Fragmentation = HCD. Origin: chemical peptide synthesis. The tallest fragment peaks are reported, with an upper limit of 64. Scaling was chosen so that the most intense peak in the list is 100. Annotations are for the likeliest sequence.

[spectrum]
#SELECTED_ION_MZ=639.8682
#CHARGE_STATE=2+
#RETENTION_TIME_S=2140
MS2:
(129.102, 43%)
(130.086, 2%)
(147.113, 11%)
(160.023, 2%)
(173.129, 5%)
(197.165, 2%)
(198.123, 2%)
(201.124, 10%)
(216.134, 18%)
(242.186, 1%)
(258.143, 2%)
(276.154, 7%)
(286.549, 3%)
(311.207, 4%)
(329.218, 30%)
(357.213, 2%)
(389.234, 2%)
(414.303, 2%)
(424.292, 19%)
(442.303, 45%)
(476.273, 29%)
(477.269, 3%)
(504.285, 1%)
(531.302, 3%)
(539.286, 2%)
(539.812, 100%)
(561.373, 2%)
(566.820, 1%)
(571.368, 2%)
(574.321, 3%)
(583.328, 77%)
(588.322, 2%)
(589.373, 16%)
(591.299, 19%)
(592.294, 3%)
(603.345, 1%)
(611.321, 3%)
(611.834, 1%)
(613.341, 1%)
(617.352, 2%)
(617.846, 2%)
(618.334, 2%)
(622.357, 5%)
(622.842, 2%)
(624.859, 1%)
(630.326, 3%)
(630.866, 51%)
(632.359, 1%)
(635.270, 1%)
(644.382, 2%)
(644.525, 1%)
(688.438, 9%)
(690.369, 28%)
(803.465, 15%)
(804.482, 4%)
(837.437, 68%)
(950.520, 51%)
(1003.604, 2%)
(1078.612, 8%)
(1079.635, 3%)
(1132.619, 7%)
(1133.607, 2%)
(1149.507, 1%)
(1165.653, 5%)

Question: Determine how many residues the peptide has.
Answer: Number of residues: 11.

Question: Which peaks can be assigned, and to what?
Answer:
m/z 147.113: y1
m/z 276.154: y2
m/z 476.273: y4
m/z 591.299: y5
m/z 690.369: y6
m/z 837.437: y7
m/z 950.520: y8
m/z 1078.612: y9
m/z 539.812: y9 2+
m/z 1165.653: y10
m/z 583.328: y10 2+
m/z 201.124: b2
m/z 329.218: b3
m/z 442.303: b4
m/z 589.373: b5
m/z 688.438: b6
m/z 803.465: b7
m/z 1132.619: b10
m/z 566.820: b10 2+
m/z 129.102: y1-H2O
m/z 130.086: y1-NH3
m/z 258.143: y2-H2O
m/z 531.302: y9-NH3 2+
m/z 574.321: y10-H2O 2+
m/z 311.207: b3-H2O
m/z 424.292: b4-H2O
m/z 571.368: b5-H2O
m/z 173.129: a2
m/z 561.373: a5
m/z 630.866: precursor-H2O 2+
m/z 198.123: int. SK-H2O
m/z 216.134: int. SK
m/z 242.186: int. KL

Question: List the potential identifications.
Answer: ISKLFVDSLEK
Probability correct: 0.99
Next best: none